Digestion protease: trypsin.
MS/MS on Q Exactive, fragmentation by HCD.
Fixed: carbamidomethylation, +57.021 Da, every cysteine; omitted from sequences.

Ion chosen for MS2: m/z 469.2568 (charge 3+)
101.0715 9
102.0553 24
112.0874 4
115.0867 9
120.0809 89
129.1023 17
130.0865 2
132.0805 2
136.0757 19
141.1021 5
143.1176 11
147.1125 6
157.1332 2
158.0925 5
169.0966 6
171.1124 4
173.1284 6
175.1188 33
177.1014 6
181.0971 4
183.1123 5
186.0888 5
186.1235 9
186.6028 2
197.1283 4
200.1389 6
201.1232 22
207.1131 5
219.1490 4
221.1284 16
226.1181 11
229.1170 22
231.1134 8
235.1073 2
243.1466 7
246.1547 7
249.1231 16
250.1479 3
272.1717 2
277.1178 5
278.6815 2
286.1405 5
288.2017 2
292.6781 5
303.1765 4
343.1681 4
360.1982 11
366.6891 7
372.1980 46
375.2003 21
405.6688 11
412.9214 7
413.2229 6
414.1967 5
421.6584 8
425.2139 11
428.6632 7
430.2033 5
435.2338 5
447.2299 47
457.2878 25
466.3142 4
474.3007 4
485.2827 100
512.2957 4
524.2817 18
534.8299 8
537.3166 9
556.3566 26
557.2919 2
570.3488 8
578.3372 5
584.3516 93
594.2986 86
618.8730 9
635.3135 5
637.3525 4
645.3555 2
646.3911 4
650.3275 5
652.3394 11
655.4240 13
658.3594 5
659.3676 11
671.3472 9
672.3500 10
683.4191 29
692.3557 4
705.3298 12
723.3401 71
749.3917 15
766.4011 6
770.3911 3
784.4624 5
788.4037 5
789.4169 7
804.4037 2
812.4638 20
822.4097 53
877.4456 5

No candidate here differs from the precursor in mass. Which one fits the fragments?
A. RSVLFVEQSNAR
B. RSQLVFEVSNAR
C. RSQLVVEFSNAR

C: RSQLVVEFSNAR. Matched ions (b and y): 4 for A, 11 for B and 15 for C.

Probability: 99%
Assignments: 101.0715 [immonium Q], 102.0553 [immonium E], 112.0874 [immonium R-NH3], 120.0809 [immonium F], 158.0925 [y1-NH3], 175.1188 [y1], 186.0888 [int(NA)], 186.6028 [b3 2+], 201.1232 [int(VE-CO)], 207.1131 [int(FS-CO)], 229.1170 [int(VE)], 235.1073 [int(FS)], 243.1466 [b4 2+], 246.1547 [y2], 249.1231 [int(EF-CO)], 277.1178 [int(EF)], 292.6781 [b5 2+], 343.1681 [y3-NH3], 360.1982 [y3], 372.1980 [b3], 430.2033 [y4-NH3], 447.2299 [y4], 457.2878 [a4], 485.2827 [b4], 556.3566 [a5], 584.3516 [b5], 594.2986 [y5], 655.4240 [a6], 683.4191 [b6], 705.3298 [y6-H2O], 723.3401 [y6], 784.4624 [a7], 804.4037 [y7-H2O], 812.4638 [b7], 822.4097 [y7]